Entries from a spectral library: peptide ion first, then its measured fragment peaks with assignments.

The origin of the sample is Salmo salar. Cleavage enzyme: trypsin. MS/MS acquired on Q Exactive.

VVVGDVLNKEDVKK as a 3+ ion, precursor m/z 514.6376
-----
159.091, 16.7
171.149, 100.0 a_2
175.119, 50.7
187.107, 5.6
199.144, 45.0 b_2
209.092, 11.0
225.098, 34.3
246.181, 28.3
250.118, 31.9
272.123, 48.5 internal-VGD
275.207, 13.3 y_2
294.677, 11.2
303.213, 50.2
343.197, 17.2 internal-DVK
351.720, 10.3
371.193, 12.6 internal-VVGD
374.275, 14.3 y_3
385.207, 5.3 internal-GDVL
418.240, 21.9
482.234, 9.6
506.277, 11.9
531.259, 8.9
542.224, 13.1
559.248, 17.3
586.281, 10.4
588.345, 27.4
622.851, 17.1 y_11++
647.336, 17.5
672.879, 27.1
675.388, 9.6
699.366, 16.3
746.439, 13.9 y_6
760.423, 23.2
824.417, 8.6
860.489, 20.7 y_7
872.448, 5.6
946.497, 5.4
970.479, 18.9
973.563, 21.5 y_8
1069.554, 5.7
-----
Confidence: very likely, 90%

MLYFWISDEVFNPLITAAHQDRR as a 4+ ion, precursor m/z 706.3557
-----
159.092, 24.5 imm(W)
172.115, 10.8
175.119, 23.6 y_1
183.149, 10.8 internal-PL-CO
184.073, 13.4
203.066, 10.5 internal-SD
211.144, 12.5 internal-PL
217.137, 38.7 a_2
223.108, 10.2
245.132, 24.0 b_2
262.118, 10.2 internal-FN
272.175, 12.6
283.144, 15.4 internal-YF-CO
311.139, 10.9 internal-YF
331.220, 33.4 y_2
334.154, 13.5 internal-FW
408.194, 19.4 b_3
477.747, 8.7 y_8++
497.218, 11.9 internal-YFW
534.289, 20.5 y_9++
590.829, 13.0 y_10++
630.846, 18.8 y_11-NH3++
639.357, 100.0 y_11++
696.380, 42.7 y_12++
701.863, 8.3
741.344, 15.3 b_5
761.406, 10.2 y_13-NH3++
769.912, 79.2 y_13++
819.447, 26.9 y_14++
854.435, 9.5 b_6
875.458, 13.7 y_15-NH3++
883.969, 20.6 y_15++
913.492, 12.5
937.466, 12.6 y_8-NH3
941.480, 15.0 y_16++
947.492, 8.1
976.489, 8.9 y_17-NH3++
984.997, 34.4 y_17++
1041.528, 8.5
1042.047, 10.1
-----
Confidence: near certain, 99%